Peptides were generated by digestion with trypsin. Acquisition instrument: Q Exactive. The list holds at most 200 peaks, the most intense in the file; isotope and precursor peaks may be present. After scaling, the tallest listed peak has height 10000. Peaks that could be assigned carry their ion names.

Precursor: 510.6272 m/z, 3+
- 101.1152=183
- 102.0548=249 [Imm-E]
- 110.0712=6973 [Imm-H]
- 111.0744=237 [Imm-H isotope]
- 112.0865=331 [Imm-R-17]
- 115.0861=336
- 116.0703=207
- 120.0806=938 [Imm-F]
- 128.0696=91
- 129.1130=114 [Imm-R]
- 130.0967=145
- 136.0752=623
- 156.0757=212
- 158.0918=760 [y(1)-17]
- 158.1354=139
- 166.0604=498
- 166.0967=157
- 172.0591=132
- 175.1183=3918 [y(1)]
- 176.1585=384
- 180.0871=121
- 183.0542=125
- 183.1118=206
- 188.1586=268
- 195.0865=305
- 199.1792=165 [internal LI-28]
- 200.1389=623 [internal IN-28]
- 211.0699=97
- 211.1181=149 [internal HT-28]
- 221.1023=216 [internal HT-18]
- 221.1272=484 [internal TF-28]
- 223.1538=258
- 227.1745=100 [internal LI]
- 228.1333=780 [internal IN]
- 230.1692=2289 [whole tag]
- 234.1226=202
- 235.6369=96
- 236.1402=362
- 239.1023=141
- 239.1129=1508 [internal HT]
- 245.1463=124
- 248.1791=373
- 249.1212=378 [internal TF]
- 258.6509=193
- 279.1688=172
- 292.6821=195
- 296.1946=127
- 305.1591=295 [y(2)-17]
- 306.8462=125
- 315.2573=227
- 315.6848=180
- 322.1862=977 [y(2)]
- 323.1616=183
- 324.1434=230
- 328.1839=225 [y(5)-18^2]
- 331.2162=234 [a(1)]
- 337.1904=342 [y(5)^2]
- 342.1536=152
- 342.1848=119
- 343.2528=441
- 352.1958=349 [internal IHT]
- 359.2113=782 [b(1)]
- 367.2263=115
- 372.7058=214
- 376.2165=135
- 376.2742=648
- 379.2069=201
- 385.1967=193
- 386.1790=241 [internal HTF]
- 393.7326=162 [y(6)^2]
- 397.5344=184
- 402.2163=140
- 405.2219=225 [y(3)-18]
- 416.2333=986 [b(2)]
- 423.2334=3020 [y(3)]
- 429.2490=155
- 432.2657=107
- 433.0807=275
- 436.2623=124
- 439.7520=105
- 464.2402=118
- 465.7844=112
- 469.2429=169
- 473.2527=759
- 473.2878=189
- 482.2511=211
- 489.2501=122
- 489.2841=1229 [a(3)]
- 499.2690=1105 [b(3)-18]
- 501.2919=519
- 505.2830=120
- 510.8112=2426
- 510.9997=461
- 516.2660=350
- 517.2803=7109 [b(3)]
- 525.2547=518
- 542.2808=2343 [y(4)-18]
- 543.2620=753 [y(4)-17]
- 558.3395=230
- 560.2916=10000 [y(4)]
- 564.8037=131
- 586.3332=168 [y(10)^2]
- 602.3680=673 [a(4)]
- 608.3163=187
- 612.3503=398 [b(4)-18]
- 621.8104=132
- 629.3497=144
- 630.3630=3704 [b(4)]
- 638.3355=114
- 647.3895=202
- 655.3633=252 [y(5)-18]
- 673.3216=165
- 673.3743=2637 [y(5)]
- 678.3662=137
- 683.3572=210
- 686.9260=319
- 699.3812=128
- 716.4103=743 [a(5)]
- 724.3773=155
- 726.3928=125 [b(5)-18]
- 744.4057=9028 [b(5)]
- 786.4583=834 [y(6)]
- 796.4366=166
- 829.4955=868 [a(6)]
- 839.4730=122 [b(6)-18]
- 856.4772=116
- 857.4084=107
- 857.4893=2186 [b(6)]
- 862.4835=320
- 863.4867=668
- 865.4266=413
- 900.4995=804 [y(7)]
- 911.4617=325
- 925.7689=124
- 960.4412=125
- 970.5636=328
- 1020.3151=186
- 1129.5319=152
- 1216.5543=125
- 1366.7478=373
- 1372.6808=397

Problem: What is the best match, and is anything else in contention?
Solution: [TMT6plex]-EGTINLIHTFR
Certainty: almost certain

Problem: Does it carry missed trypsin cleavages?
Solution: None were missed.

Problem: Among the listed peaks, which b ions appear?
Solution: b1, b2, b3, b4, b5 and b6.

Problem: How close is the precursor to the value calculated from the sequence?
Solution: Theory gives m/z 510.6261; the error is then +2.2 ppm.

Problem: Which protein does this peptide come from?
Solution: Arp2/3 complex 34 kDa subunit (NEMVEDRAFT_v1g241492, A7RY65), residues 236 to 246.